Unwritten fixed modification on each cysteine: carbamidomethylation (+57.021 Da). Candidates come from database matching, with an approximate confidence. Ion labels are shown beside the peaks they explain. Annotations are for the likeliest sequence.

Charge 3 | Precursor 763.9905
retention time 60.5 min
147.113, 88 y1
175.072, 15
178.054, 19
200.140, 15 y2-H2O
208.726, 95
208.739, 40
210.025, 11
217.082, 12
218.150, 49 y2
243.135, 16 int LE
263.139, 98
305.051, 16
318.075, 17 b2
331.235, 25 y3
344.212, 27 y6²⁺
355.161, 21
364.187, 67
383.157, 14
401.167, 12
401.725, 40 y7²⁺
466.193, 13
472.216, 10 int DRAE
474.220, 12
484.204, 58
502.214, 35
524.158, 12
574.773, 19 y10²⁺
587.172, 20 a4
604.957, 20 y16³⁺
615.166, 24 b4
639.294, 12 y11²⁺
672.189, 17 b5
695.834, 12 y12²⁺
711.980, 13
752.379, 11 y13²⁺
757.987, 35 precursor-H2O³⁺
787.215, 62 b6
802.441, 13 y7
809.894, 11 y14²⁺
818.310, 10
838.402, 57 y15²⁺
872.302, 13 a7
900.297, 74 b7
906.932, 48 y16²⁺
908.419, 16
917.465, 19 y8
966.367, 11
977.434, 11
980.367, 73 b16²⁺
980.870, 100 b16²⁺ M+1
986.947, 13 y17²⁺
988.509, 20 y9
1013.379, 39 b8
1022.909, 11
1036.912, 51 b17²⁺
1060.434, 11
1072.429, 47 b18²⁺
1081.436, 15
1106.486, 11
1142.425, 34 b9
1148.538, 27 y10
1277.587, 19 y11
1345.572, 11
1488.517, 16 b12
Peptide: [Formyl]-ECCHGDLLECADDRAELAK
Match confidence: 90%
Mods: formylation on the N-terminus
Molecular formula: C90H144N28O36S3
Calculated mass: 2288.9460 Da
Precursor mass error: +1.6 ppm
Measured neutral mass: 2288.950 Da

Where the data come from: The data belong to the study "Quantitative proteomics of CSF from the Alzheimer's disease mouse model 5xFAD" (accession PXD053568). Source organism: Mus musculus. The sample: material: cerebrospinal fluid. Enzyme used for proteolysis: trypsin. These are HCD spectra acquired on Q Exactive HF.